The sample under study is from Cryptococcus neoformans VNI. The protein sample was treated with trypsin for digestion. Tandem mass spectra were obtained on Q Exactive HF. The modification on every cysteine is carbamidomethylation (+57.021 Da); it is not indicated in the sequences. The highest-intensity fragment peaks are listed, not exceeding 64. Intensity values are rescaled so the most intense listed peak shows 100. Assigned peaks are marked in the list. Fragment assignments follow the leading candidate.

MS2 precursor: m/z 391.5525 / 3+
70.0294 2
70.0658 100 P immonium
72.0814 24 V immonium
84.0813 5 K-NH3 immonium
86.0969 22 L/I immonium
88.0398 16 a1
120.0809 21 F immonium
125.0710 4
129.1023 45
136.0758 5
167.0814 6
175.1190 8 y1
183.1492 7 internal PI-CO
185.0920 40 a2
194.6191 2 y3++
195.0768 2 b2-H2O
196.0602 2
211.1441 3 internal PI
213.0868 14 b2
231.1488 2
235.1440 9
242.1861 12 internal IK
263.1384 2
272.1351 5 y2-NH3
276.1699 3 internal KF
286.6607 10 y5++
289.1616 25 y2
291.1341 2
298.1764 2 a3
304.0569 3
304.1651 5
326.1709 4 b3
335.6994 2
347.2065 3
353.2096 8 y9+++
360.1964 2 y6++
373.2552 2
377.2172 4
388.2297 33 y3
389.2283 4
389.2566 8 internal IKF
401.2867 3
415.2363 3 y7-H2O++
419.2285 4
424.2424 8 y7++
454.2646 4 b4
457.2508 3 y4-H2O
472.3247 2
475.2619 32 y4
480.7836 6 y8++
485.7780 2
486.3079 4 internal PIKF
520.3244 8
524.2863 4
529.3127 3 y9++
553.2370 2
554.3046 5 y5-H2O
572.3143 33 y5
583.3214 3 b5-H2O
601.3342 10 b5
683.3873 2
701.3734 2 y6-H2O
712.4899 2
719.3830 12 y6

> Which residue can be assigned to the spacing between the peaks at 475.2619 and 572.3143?
The match is proline (P): gap 97.0524, residue mass 97.0528.

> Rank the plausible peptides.
DPIKFPSVNR (very strong, 99%)